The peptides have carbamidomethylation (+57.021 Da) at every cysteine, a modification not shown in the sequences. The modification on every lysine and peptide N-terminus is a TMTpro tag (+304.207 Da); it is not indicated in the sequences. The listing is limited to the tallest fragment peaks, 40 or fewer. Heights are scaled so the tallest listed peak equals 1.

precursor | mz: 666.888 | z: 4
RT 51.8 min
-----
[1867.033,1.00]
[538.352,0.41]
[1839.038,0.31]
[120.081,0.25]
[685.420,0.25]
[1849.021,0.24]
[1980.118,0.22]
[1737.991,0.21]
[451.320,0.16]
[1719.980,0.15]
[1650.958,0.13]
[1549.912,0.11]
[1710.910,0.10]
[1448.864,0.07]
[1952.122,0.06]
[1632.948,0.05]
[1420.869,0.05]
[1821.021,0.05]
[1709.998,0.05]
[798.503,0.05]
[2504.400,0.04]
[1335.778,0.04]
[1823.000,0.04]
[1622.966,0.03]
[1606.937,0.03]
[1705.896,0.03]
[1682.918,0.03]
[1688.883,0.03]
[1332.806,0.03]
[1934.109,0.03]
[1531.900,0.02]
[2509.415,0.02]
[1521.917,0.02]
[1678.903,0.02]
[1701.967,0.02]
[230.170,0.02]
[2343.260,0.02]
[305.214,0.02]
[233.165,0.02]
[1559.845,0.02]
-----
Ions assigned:
120.081: immonium F
305.214: intact tag
451.320: y(1)
538.352: y(2)
685.420: y(3)
798.503: y(4)
1335.778: b(6)
1420.869: a(7)
1448.864: b(7)
1521.917: a(8)
1531.900: b(8)-H2O
1549.912: b(8)
1622.966: a(9)
1632.948: b(9)-H2O
1650.958: b(9)
1709.998: a(10)
1719.980: b(10)-H2O
1737.991: b(10)
1839.038: a(11)
1849.021: b(11)-H2O
1867.033: b(11)
1952.122: a(12)
1980.118: b(12)
Interpretation: RKPGQCITTSELFSK (almost certain)
Mods: only the fixed ones
Elemental formula: C99[13C]21H201N25[15N]6O33S
Monoisotopic mass: 2663.5250 Da
Explained intensity: 88%
Bond coverage: 9 of 14
Organism: Rattus norvegicus
Order taken from the database: R1-C6

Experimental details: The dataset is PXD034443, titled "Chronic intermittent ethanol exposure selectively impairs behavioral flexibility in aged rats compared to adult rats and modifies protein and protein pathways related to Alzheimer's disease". Taxonomy: Rattus norvegicus. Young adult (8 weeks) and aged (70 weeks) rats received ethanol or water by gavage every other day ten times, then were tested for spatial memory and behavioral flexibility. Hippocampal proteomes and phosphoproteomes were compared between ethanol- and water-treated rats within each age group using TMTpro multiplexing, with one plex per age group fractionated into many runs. Sample conditions: material: hippocampus; time: young adult (8 weeks old at start); tmt mix: ethanol gavage and water gavage rats; fraction: 18. Protein cleavage by trypsin. Spectra from Q Exactive HF.